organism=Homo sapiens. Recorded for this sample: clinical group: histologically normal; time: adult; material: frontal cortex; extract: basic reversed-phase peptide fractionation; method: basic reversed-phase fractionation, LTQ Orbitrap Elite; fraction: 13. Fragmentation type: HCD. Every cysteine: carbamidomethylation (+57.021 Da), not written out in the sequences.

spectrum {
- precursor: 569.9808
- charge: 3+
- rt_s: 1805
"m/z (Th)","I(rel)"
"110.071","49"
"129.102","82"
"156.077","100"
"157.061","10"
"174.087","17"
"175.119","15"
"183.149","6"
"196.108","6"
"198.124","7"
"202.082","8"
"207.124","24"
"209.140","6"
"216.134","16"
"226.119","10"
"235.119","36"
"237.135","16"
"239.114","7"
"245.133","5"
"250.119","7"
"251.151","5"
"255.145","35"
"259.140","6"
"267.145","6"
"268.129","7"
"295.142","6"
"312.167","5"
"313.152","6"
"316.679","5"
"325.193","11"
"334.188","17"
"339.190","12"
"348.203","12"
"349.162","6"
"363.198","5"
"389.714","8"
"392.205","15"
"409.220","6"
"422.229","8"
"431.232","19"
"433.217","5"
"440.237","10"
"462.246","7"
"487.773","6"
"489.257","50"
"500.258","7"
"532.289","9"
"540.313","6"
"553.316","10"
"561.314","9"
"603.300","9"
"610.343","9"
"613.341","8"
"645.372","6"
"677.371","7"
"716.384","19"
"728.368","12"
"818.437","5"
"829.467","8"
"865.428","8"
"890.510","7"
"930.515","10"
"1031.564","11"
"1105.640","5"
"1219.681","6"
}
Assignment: NSKPIHTTILNPHVH
How sure: high, 99%
Formula: C76H122N24O21; Monoisotopic mass: 1706.9216 Da; Precursor mass error: -0.6 ppm; Explained intensity: 68%; Residues whose order the peaks leave open: N1-S2, K3-I5
Assigned peaks: [(156.077, "y(1)+"), (489.257, "y(4)+"), (110.071, "imm H"), (235.119, "PH internal"), (255.145, "y(2)+"), (207.124, "PH-CO internal"), (431.232, "b(8)-H2O++"), (716.384, "y(6)+"), (174.087, "a(2)+"), (334.188, "PHV internal"), (216.134, "SK internal"), (237.135, "y(2)-H2O+"), (392.205, "y(3)+"), (339.190, "b(6)++"), (348.203, "PIH internal"), (1031.564, "y(9)+"), (440.237, "b(8)++"), (930.515, "y(8)+"), (610.343, "b(11)++"), (603.300, "y(5)+"), (389.714, "b(7)++"), (829.467, "y(7)+"), (202.082, "b(2)+"), (239.114, "HT internal"), (198.124, "SK-H2O internal"), (462.246, "LNPH internal"), (677.371, "b(6)+"), (349.162, "NPH internal"), (540.313, "b(5)+"), (1219.681, "b(11)+"), (409.220, "b(4)-H2O+"), (487.773, "b(9)-H2O++"), (313.152, "b(3)-NH3+"), (245.133, "y(4)++"), (251.151, "IH internal"), (312.167, "b(3)-H2O+"), (1105.640, "b(10)+")]